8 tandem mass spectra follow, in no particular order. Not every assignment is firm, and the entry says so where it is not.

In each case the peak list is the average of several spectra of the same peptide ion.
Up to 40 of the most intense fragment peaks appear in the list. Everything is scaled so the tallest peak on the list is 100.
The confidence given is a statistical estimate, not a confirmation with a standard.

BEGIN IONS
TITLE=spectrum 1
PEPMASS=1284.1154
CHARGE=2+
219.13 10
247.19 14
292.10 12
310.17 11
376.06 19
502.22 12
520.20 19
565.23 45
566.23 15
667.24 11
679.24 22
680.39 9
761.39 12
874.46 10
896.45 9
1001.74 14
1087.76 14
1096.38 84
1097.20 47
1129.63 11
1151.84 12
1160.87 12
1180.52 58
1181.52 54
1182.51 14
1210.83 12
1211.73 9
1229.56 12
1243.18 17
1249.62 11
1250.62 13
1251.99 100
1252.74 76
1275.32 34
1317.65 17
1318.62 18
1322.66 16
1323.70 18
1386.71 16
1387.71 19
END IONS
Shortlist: {"M(ox)VEPGHLDQ(deam)LLHPQFENPSAYK": "50%", "M(ox)VEPGHLDQLLHPQFEN(deam)PSAYK": "20%", "M(ox)VEPGHLDQLLHPQ(deam)FENPSAYK": "15%"}
Same sequence; the site is what is uncertain.
Peaks accounted for under the best match: 219.13 -> a2 | 247.19 -> b2 | 292.10 -> y2-H2O | 310.17 -> y2 | 376.06 -> b3 | 502.22 -> a5 | 565.23 -> y5 | 566.23 -> y5 iso1 | 667.24 -> b6 | 679.24 -> y6 | 680.39 -> y6 iso1 | 1087.76 -> y19-H2O++ | 1096.38 -> y19++ | 1129.63 -> b20++ | 1180.52 -> y10 | 1181.52 -> y10 iso1 | 1210.83 -> y21++ | 1250.62 -> b11 | 1275.32 -> precursor-H2O++ | 1317.65 -> y11 | 1387.71 -> b12

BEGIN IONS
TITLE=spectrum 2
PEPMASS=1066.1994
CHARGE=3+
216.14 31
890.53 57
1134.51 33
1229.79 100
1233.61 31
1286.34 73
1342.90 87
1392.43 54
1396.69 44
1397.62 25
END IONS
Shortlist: {"NEGLVLLADEVYQENIYVEDKPFHSFK": "90%"}
Theoretical neutral mass: 3195.5764 Da
Bonds covered: 8 of 26
Stretches of unproven order: N1-L4, A8-I16, E19-D20, K21-K27
Peaks accounted for: 216.14 -> a2 | 890.53 -> y7 | 1134.51 -> y9 | 1229.79 -> y20++ | 1233.61 -> y10 | 1286.34 -> y21++ | 1342.90 -> y22++ | 1392.43 -> y23++ | 1396.69 -> y11 | 1397.62 -> y11 iso1

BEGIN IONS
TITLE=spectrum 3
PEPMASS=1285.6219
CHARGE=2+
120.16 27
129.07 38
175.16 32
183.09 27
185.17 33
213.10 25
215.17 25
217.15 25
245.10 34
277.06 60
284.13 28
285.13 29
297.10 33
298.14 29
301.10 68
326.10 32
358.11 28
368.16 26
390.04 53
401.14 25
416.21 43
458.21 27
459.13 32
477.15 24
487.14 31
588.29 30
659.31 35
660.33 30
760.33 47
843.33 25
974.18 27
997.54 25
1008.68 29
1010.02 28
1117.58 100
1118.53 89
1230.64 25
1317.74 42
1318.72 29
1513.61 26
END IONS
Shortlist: {"M(ox)ELSSLTQ(deam)TNMSLPFITATADGPK": "60%", "M(ox)ELSSLTQTN(deam)MSLPFITATADGPK": "40%"}
Same sequence; the site is what is uncertain.
Peaks accounted for under the best match: 129.07 -> y1-H2O | 277.06 -> b2 | 284.13 -> y3-NH3 | 301.10 -> y3 | 390.04 -> b3 | 416.21 -> y4 | 459.13 -> b4-H2O | 477.15 -> b4 | 487.14 -> y5 | 588.29 -> y6 | 659.31 -> y7 | 760.33 -> y8 | 1117.58 -> y11 | 1118.53 -> y11 iso1 | 1230.64 -> y12 | 1317.74 -> y13 | 1318.72 -> y13 iso1

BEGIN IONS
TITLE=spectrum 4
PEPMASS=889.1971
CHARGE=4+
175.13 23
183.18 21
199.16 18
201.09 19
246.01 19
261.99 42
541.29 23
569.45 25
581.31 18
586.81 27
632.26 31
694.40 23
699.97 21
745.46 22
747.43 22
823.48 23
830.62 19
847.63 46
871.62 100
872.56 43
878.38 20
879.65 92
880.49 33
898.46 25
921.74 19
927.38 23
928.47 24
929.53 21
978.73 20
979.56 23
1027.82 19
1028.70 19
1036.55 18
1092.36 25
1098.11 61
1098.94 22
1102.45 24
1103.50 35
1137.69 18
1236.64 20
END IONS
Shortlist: {"M(ox)NPLVSVLHLYDVVN(deam)TPGVTADVSHMDTSAVVR": "90%"}
Theoretical neutral mass: 3552.7593 Da
Bonds covered: 11 of 32
Stretches of unproven order: M1-N2, P3-D12, P17-T20, A21-V23, S24-H25, T28-V32
Peaks accounted for: 175.13 -> y1 | 261.99 -> b2 | 581.31 -> y17+++ | 632.26 -> y6 | 694.40 -> y13++ | 699.97 -> b12++ | 747.43 -> y7 | 871.62 -> y17++ | 878.38 -> y8 | 921.74 -> y18++ | 979.56 -> y19++ | 1098.11 -> y31+++ | 1102.45 -> y10 | 1103.50 -> b10-NH3

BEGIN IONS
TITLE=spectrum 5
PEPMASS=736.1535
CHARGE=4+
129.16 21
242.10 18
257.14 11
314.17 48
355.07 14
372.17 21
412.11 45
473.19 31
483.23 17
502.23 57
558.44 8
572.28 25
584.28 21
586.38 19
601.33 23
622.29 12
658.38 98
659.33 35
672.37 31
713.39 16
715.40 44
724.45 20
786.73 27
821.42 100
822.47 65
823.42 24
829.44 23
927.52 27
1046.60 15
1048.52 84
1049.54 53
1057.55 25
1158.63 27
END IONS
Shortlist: {"LLEPVYLVEIQ(deam)APENALGGIYGVLNQK": "75%", "LLEPVYLVEIQAPEN(deam)ALGGIYGVLNQK": "15%"}
Same sequence; the site is what is uncertain.
Peaks accounted for under the best match: 129.16 -> y1-H2O or y2-H2O++ | 257.14 -> y2-H2O | 372.17 -> y3-NH3 | 502.23 -> y4 | 584.28 -> y5-NH3 | 601.33 -> y5 | 658.38 -> y6 | 659.33 -> y6 iso1 | 715.40 -> b6 | 786.73 -> y15++ | 821.42 -> y7 | 927.52 -> b8 | 1048.52 -> y10 | 1049.54 -> y10 iso1 | 1057.55 -> y20++

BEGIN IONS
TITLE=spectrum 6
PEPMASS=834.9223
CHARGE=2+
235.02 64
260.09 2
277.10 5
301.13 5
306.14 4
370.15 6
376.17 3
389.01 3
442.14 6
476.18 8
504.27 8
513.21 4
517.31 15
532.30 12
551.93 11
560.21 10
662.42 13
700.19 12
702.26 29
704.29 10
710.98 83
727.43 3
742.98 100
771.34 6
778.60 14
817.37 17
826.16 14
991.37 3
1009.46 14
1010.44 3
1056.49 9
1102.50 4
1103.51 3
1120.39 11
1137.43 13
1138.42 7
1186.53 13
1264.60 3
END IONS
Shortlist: {"LAPHIQQLSM(ox)ESNGK": "90%"}
Theoretical neutral mass: 1667.8301 Da
Bonds covered: 5 of 14
Stretches of unproven order: P3-I5, Q7-E11, S12-K15
Peaks accounted for: 301.13 -> y3-NH3 | 504.27 -> a5 | 517.31 -> y5-NH3 | 532.30 -> b5 | 742.98 -> y13++ | 771.34 -> b7-NH3 | 778.60 -> y14++ | 826.16 -> precursor-H2O++ | 991.37 -> y9-H2O | 1009.46 -> y9 | 1010.44 -> y9 iso1 | 1120.39 -> y10-NH3 | 1137.43 -> y10 | 1138.42 -> y10 iso1 | 1264.60 -> b11

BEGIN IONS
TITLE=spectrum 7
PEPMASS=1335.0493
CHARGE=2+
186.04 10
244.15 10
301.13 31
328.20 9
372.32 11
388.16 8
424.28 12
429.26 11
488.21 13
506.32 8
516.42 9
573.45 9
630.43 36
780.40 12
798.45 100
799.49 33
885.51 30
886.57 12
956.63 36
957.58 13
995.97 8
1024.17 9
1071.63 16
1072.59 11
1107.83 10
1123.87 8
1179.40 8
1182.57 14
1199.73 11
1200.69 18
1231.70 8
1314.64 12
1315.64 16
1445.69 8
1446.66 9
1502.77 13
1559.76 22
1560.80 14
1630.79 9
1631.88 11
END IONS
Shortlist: {"MYQ(deam)GAAGPDM(ox)AGGMDQDASPAGGSGAGPK": "85%", "MYQGAAGPDM(ox)AGGMDQ(deam)DASPAGGSGAGPK": "5%"}
Same sequence; the site is what is uncertain.
Theoretical neutral mass: 2668.0840 Da
Bonds covered: 19 of 28
Stretches of unproven order: M1-Q3, G4-A6, G7-M10, P20-A21, P28-K29
Peaks accounted for under the best match: 244.15 -> y2 | 301.13 -> y3 | 372.32 -> y4 | 424.28 -> b3 | 429.26 -> y5 | 516.42 -> y6 | 573.45 -> y7 | 630.43 -> y8 | 780.40 -> y18++ or y10-H2O | 798.45 -> y10 | 799.49 -> y10 iso1 | 885.51 -> y11 | 886.57 -> y11 iso1 | 956.63 -> y12 | 957.58 -> y12 iso1 | 1024.17 -> y23++ | 1071.63 -> y13 | 1072.59 -> y13 iso1 | 1123.87 -> y26++ | 1182.57 -> y14-NH3 | 1199.73 -> y14 | 1314.64 -> y15 | 1445.69 -> y16 | 1446.66 -> y16 iso1 | 1502.77 -> y17 | 1559.76 -> y18 | 1560.80 -> y18 iso1 | 1630.79 -> y19 | 1631.88 -> y19 iso1

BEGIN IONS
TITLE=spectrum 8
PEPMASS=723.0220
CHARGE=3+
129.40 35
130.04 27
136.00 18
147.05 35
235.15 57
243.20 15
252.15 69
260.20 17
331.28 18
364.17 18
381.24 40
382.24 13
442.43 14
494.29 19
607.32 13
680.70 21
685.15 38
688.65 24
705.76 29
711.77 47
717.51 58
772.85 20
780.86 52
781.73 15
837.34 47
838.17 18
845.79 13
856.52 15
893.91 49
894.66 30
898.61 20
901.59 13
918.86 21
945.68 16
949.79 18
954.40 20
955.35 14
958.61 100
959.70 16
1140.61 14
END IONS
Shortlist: {"NHEILAEEIQ(deam)ERDEEALK": "90%"}
Theoretical neutral mass: 2166.0441 Da
Bonds covered: 9 of 17
Stretches of unproven order: A6-E7, E8-E15
Peaks accounted for: 130.04 -> y1-NH3 | 147.05 -> y1 | 235.15 -> b2-NH3 | 243.20 -> y2-NH3 | 252.15 -> b2 | 260.20 -> y2 | 331.28 -> y3 | 364.17 -> b3-NH3 | 381.24 -> b3 | 382.24 -> b3 iso1 | 494.29 -> b4 | 607.32 -> b5 | 680.70 -> y11++ | 685.15 -> y17+++ | 780.86 -> y13++ | 837.34 -> y14++ | 893.91 -> y15++ | 918.86 -> b15++ | 945.68 -> b16-H2O++ | 954.40 -> b16++ | 958.61 -> y16++

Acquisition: Sample from Zea mays. Fragmentation method: HCD. Fragment tolerance: 0.5 m/z.